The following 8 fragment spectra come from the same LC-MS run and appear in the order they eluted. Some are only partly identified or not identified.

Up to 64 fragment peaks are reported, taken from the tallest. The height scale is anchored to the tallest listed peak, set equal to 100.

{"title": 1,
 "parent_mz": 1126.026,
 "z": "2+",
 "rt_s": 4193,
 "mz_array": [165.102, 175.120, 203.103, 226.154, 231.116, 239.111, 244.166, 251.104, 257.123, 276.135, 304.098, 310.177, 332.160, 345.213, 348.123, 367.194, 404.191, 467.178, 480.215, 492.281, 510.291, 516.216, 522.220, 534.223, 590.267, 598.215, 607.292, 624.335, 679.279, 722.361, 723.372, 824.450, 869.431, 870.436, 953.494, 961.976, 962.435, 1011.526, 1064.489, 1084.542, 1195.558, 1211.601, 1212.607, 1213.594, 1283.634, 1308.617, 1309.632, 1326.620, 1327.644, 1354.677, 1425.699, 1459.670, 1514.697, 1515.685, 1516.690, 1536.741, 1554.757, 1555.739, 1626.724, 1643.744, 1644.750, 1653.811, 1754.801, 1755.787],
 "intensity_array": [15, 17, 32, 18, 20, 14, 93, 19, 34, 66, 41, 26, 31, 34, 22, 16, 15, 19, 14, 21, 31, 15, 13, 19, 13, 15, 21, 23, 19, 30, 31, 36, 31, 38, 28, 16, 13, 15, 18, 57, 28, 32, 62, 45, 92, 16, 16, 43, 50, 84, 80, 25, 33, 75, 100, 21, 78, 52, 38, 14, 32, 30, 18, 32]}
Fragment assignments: y11 1283.634; y12 1354.677; y13 1425.699; y14 1554.757; y10 1212.607; y9 1084.542; y7 824.450; y4 510.291; y15 1653.811; y10-NH3 1195.558; y8 953.494; y2 310.177; y5 624.335; internal SEM 348.123; y4-H2O 492.281; y14-H2O 1536.741; b2 251.104; b4 467.178; b6-H2O 679.279; b5 598.215
Proposed peptides:
1. YSSEMVQ(deam)AAAQMESLNSLYK (50%)
2. YSSEMVQAAAQMESLNSLYK as its M+1 isotope (40%)
The 1 Da shift has two readings: isotope or deamidation.
Source protein: Gliding motility-associated protein GldL (SAMN05192540_0621, A0A1H4JWI2)
Location: 148-167

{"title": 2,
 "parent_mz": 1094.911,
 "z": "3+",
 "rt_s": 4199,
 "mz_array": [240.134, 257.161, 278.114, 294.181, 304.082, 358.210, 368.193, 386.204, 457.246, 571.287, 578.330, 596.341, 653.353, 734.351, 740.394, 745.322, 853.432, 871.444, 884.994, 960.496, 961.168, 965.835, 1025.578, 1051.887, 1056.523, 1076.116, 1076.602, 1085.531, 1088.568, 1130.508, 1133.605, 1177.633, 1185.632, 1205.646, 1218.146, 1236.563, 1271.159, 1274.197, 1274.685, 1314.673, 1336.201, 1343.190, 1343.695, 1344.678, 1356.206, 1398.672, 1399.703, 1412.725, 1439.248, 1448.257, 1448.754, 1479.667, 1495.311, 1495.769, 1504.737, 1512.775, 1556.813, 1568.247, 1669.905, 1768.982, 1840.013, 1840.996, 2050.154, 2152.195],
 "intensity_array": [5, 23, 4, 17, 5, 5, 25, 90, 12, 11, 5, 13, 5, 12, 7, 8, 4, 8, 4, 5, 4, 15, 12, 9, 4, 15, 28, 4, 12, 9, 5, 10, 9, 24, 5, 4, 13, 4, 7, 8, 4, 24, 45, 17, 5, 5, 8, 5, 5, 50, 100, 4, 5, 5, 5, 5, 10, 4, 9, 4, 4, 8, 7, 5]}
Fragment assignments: y26++ M+1 1448.754; b4 386.204; y26++ 1448.257; y24++ M+1 1343.695; b4-H2O 368.193; y21++ 1205.646; y24++ 1343.190; b3 257.161; y2 294.181; y18++ 1076.116; y22++ 1271.159; b6 596.341; y5 734.351; y3 457.246; y17++ 1025.578; y8 1088.568; y4 571.287; y12 1556.813; y13 1669.905; y9 1185.632; b12 1130.508; b9 871.444; y23++ 1314.673; b8 740.394; y17 2050.154; y27++ 1512.775; b6-H2O 578.330; b27++ 1412.725; b7 653.353; b3-NH3 240.134; y26-H2O++ 1439.248; a4 358.210; y19++ 1133.605; y15 1840.013; y14 1768.982; internal YN 278.114; y14++ 884.994; b25++ 1274.197; b9-H2O 853.432
Proposed peptides:
1. AGKEPIGSMGSDTPIAVLSQRPQLIYNYFK as its M+2 isotope (99%)
Theoretical neutral mass: 3279.6962 Da
Bond coverage: 19 of 29
Order taken from the database: A1-K3, P5-I6, G10-S11, P14-I15, S19-R21, Q23-I25, F29-K30

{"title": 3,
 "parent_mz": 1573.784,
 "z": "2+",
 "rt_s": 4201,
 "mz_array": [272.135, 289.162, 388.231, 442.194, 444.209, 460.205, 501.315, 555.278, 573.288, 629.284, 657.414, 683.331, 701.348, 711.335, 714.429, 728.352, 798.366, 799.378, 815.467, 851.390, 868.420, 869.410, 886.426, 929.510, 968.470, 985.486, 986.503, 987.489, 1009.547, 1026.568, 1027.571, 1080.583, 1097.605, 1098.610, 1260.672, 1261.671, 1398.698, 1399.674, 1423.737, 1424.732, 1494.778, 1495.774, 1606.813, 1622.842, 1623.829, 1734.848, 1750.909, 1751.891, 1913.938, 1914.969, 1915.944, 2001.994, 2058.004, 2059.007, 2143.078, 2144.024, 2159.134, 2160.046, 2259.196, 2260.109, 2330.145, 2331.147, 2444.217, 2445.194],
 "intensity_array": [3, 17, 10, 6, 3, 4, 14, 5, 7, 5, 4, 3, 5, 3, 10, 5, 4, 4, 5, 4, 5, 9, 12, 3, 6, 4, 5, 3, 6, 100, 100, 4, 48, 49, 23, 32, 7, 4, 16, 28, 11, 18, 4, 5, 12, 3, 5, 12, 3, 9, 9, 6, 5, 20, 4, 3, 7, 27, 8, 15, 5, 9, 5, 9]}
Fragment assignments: y10 M+1 1027.571; y10 1026.568; y11 M+1 1098.610; y11 1097.605; y12 M+1 1261.671; y13 M+1 1424.732; y20 2160.046; y12 1260.672; y19 2059.007; y14 M+1 1495.774; y2 289.162; y13 1423.737; y4 501.315; b9 886.426; y16 1751.891; y15 1623.829; y14 1494.778; y3 388.231; y7 714.429; y17 1914.969; b9-NH3 869.410; y22 M+1 2331.147; b6 573.288; y18 2001.994; y10-NH3 1009.547; b5-H2O 442.194; b10-NH3 968.470; b6-H2O 555.278; b9-H2O 868.420; y8 815.467; b7 701.348; y23 2444.217; y22 2330.145; b10 985.486; y6 657.414; b8-NH3 798.366; b5 460.205; y15-NH3 1606.813; y11-NH3 1080.583; b7-H2O 683.331; y16-NH3 1734.848; y2-NH3 272.135; y9 929.510; internal SDLQ 444.209
Proposed peptides:
1. SAVSDLQNAVTGSYQQ(deam)AYYAPNTGGVLVNR as its M+2 isotope (55%)
2. SAVSDLQNAVTGSYQ(deam)QAYYAPNTGGVLVNR as its M+2 isotope (35%)

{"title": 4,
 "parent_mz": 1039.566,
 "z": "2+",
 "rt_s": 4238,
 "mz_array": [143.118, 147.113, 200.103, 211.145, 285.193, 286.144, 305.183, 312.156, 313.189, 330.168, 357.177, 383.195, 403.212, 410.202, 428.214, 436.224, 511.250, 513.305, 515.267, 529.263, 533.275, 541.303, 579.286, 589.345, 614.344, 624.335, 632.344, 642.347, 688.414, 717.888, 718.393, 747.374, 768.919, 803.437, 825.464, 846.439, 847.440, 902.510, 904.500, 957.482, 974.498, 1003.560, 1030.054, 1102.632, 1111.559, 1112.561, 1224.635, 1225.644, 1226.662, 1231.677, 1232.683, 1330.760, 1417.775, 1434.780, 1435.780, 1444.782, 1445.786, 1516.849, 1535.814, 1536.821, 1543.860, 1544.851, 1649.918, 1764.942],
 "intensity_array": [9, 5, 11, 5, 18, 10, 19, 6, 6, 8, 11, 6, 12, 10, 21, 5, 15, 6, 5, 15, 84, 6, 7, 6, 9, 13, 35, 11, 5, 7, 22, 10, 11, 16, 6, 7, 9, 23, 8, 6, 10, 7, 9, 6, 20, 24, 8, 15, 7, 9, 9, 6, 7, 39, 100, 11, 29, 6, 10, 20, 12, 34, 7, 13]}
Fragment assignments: y13 M+1 1435.780; y5 533.275; y13 1434.780; y6 632.344; b15 M+1 1544.851; b14 M+1 1445.786; y10 M+1 1112.561; y13++ M+1 718.393; b5 428.214; y10 1111.559; y14 M+1 1536.821; y3 305.183; a4 285.193; y11 M+1 1225.644; b7-H2O 624.335; b15 1543.860; b3 200.103; b7 642.347; b14 1444.782; internal AGID 357.177; b5-H2O 410.202; y9 974.498; y14 1535.814; y7 747.374; precursor-NH3++ 1030.054; y8 M+1 847.440; y11 1224.635; internal DLT 330.168; y8 846.439; y13++ 717.888; b4 313.189; b6 541.303; internal PILHQ 589.345; a6 513.305; y9-NH3 957.482; b11 1102.632; internal DVP 312.156; y5-H2O 515.267; y4 436.224; y1 147.113; internal PILHQV 688.414; internal PI 211.145
Proposed peptides:
1. AAGIDLTPILHQVDVPMGTK as its M+2 isotope (99%)
Theoretical neutral mass: 2075.1085 Da
Bond coverage: 15 of 19
Order taken from the database: A1-G3, P8-I9, G18-T19

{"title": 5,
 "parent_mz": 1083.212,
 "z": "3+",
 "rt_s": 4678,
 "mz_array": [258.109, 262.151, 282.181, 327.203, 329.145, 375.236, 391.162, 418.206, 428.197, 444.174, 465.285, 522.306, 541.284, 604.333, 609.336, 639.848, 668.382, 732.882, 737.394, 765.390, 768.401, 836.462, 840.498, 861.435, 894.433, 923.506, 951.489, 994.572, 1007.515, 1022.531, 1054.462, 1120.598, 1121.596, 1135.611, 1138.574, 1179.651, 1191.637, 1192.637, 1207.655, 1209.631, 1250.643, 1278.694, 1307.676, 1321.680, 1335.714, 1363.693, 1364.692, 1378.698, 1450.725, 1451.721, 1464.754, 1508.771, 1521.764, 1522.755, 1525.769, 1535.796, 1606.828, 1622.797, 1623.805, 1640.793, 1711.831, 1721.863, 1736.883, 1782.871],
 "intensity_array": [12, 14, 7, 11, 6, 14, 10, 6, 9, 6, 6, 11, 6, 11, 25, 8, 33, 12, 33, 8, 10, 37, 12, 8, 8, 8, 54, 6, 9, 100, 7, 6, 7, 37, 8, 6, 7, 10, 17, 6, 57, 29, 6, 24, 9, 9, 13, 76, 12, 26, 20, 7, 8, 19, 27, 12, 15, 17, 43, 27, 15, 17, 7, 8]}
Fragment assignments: y9 1022.531; y13 1378.698; y11 1250.643; y8 951.489; precursor++ 1623.805; y7 836.462; y10 1135.611; b6 668.382; y6 737.394; b13 1278.694; y15 1640.793; y14 1525.769; y29-H2O++ 1451.721; y5 609.336; y12 1321.680; b15 1464.754; y15-H2O 1622.797; b12 1207.655; b18 1721.863; b17 1606.828; y16 1711.831; y3 375.236; y2 262.151; internal AGE 258.109; b15++ 732.882; b16 1535.796; y4 522.306; b3 327.203; b12++ 604.333; internal ADFG 391.162; b16++ 768.401; b14 1335.714; b18++ 861.435; y17 1782.871; b9 923.506; b13++ 639.848; internal AAGE 329.145
Proposed peptides:
1. VNLANRPGTVNAAGEAADFGADIADVQSFLSR as its M+1 isotope (99%)
Theoretical neutral mass: 3245.6065 Da
Bond coverage: 22 of 31
Order taken from the database: V1-L3, A4-R6, P7-T9, V10-A12, S31-R32

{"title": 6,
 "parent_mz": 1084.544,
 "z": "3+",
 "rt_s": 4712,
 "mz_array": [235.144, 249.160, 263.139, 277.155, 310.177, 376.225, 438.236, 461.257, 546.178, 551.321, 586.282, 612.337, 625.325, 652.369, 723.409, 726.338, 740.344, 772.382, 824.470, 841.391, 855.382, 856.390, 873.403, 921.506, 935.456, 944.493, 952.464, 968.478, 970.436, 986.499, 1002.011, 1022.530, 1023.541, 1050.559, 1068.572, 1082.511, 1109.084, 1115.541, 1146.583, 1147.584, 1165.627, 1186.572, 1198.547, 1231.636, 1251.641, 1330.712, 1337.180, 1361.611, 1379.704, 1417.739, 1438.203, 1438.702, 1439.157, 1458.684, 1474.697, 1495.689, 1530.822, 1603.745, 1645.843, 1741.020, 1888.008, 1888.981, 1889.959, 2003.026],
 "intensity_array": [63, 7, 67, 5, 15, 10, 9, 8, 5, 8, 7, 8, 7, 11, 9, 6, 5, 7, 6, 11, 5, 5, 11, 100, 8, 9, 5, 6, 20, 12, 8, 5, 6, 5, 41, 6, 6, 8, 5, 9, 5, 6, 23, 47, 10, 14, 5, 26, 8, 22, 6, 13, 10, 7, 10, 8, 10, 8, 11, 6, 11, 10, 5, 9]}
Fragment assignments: y8 921.506; b2 263.139; a2 235.144; y10 1231.636; y9 1068.572; y12 1417.739; y2 310.177; y11 1330.712; y26++ M+1 1438.702; y5 652.369; y14 1645.843; y16 1888.008; b3 376.225; y22++ 1251.641; y13 1530.822; y6 723.409; y16++ 944.493; y3 438.236; y17 2003.026; internal PTATLQ 612.337; y17++ 1002.011; y8++ 461.257; y4 551.321; internal YL-CO 249.160; y26++ 1438.203; y19++ 1109.084; y24++ 1337.180; y9-H2O 1050.559; internal YL 277.155; y20++ 1165.627; b18-NH3++ 952.464
Proposed peptides:
1. VYLSDGNGDITIN(deam)NKDLSVYFPTATLQYK as its M+1 isotope (60%)
2. VYLSDGNGDITINN(deam)KDLSVYFPTATLQYK as its M+1 isotope (25%)
Source protein: Small ribosomal subunit protein uS9 (rpsI, A0A1H4MR61)
Location: 17-45

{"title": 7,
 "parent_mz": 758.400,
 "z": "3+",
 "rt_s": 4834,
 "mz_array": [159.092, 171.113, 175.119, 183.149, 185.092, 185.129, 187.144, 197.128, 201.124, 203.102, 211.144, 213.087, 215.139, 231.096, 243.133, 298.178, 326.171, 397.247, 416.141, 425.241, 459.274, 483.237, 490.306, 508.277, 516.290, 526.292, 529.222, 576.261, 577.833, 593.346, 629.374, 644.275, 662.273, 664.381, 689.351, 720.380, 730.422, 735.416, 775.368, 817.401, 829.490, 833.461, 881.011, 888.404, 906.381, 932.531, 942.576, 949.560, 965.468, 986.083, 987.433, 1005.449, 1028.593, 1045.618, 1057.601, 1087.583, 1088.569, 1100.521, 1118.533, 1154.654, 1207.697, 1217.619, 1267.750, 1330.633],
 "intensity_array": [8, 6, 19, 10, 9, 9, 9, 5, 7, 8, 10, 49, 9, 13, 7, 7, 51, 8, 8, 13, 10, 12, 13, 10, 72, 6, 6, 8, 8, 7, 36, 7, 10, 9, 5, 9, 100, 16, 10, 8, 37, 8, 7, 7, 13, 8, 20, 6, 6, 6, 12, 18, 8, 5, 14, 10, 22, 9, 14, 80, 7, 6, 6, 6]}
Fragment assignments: y7 730.422; y11 1154.654; y5 516.290; b3-H2O 326.171; b2-H2O 213.087; y8 829.490; y6 629.374; y9 942.576; y1 175.119; b9 1005.449; y10 1057.601; b10 1118.533; b2 231.096; internal VIPD 425.241; b8 906.381; b9-H2O 987.433; internal IP-CO 183.149; internal IP 211.144; y4 459.274; internal TI-CO 187.144; internal TI 215.139; b10-H2O 1100.521; internal N(deam)GQD 416.141; a2 203.102; y11++ 577.833; internal EL 243.133; internal VT 201.124; y12 1267.750; b12 1330.633; internal IG 171.113; internal TI-H2O 197.128
Proposed peptides:
1. TELN(deam)GQDFVIPDLVTIGNVAR as its M+1 isotope (85%)
2. TELNGQ(deam)DFVIPDLVTIGNVAR as its M+1 isotope (5%)
Theoretical neutral mass: 2271.1747 Da
Bond coverage: 12 of 20
Order taken from the database: T1-E2, L3-F8, N18-A20

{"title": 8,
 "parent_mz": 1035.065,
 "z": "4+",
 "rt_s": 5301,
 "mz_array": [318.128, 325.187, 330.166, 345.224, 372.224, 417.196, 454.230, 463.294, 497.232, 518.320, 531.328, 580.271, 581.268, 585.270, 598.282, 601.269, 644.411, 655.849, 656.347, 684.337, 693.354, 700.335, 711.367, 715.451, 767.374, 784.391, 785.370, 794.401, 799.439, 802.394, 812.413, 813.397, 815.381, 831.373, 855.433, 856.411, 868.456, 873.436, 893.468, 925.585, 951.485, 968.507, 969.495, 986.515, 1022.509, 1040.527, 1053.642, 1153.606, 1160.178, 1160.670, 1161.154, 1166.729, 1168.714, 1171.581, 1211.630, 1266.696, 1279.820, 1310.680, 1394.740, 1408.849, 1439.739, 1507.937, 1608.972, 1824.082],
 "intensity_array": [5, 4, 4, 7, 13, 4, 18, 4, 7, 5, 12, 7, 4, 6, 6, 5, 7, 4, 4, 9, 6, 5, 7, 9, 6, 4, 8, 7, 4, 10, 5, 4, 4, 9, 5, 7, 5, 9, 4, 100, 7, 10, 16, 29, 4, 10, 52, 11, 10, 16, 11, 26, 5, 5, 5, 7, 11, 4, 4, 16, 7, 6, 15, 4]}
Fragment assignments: y9 925.585; y10 1053.642; b10 986.515; y11 1166.729; internal PAGVE 454.230; y22++ M+1 1160.670; b10-NH3 969.495; y13 1408.849; y15 1608.972; y5 531.328; y12 1279.820; b8 802.394; y22++ 1160.178; b10-H2O 968.507; b9 873.436; y7 715.451; b8-NH3 785.370; y6 644.411; b9-NH3 856.411; y3 345.224; b15 1439.739; internal PAGVEM 585.270; internal PGDNLT 598.282; y14 1507.937; b3 318.128; b9-H2O 855.433; b13 1211.630; y10-H2O++ 518.320; internal PAGV 325.187; b14 1310.680; internal TVE 330.166; y9++ 463.294; b8-H2O 784.391; b4 417.196
Proposed peptides:
1. TTDVTGNIALPAGVEMVM(ox)PGDNLTITVELIQPIALSVGLR as its M+2 isotope (45%)
2. TTDVTGNIALPAGVEM(ox)VMPGDNLTITVELIQPIALSVGLR as its M+2 isotope (40%)
3. TTDVTGNIALPAGVEM(ox)VMPGDN(deam)LTITVELIQPIALSVGLR as its M+1 isotope (10%)

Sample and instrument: Species: Maribacter sp. MAR_2009_72. The sample: strain: MAR_2009_72 (DSM 29384); material: cells; medium: HaHa_100V with 0.3 g/L casamino acids; treatment: galactose; dose: 2 g/L; time: harvest at OD600 0.25. Protein digestion was performed with trypsin. Peptides were fragmented with HCD and the spectra were recorded on Q Exactive HF.